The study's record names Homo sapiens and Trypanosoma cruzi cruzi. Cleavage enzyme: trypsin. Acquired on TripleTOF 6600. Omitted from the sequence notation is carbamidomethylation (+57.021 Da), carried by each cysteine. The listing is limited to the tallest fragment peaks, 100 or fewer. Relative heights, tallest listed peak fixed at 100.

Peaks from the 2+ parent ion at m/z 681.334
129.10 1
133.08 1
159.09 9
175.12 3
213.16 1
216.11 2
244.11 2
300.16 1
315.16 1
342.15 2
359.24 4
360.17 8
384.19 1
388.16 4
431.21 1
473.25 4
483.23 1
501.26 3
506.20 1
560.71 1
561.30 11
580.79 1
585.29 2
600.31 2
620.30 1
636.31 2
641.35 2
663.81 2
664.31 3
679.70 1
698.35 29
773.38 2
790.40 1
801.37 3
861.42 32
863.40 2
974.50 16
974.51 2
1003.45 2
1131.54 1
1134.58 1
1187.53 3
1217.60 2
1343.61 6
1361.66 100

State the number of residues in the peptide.
12 residues long.

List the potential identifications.
GSGWLYHSDAIR, probability 99%

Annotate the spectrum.
359.24	y3
561.30	y5
698.35	y6
861.42	y7
431.21	y7^2+
974.50	y8
580.79	y9^2+
1217.60	y10
388.16	b4
501.26	b5
664.31	b6
801.37	b7
1003.45	b9
1187.53	b11
600.31	y10-H2O^2+
483.23	b5-H2O
360.17	a4
636.31	a6
1361.66	precursor
216.11	internal-GW-CO
244.11	internal-GW
159.09	W immonium

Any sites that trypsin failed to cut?
It has none.

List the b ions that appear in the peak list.
b4, b5, b6, b7, b9 and b11.